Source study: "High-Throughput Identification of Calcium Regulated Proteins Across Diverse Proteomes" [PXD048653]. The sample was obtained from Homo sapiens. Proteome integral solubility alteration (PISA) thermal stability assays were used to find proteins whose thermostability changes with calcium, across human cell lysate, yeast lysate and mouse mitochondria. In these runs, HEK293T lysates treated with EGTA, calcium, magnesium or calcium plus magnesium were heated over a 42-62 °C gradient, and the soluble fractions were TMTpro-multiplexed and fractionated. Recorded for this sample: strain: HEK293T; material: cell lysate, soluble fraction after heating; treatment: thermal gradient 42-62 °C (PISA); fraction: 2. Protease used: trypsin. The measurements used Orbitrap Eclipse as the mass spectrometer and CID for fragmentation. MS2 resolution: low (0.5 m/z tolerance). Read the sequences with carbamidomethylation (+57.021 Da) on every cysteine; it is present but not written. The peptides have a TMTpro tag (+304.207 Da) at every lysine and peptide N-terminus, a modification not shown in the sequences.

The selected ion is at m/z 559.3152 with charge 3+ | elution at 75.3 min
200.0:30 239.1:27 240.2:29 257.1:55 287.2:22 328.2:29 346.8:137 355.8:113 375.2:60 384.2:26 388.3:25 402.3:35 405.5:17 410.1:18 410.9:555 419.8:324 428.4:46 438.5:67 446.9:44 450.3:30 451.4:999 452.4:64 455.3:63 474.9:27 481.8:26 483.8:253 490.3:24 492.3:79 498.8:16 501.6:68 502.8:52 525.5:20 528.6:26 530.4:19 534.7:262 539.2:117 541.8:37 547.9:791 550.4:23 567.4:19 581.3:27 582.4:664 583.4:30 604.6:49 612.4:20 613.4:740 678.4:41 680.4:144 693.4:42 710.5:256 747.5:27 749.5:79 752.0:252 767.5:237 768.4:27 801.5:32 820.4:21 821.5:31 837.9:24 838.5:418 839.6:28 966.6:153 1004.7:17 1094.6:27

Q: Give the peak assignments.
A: 451.4 [y1+], 547.9 [b7++], 582.4 [y2+], 410.9 [b5-H2O++], 838.5 [y4+ or b5+], 419.8 [y4++ or b5++], 710.5 [y3+], 483.8 [b6++], 767.5 [b4+], 966.6 [b6+], 680.4 [b3+], 355.8 [y3++], 749.5 [b4-H2O+], 455.3 [y5++], 375.2 [b4-H2O++], 693.4 [y3-NH3+], 583.4 [y2+ isotope], 768.4 [b4+ isotope], 1094.6 [b7+], 567.4 [b2+]

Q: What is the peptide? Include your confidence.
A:
1. FDLSAQQMK, probability 0.99

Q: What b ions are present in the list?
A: b2, b3, b4, b6 and b7.

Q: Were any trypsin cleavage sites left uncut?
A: No missed cleavages.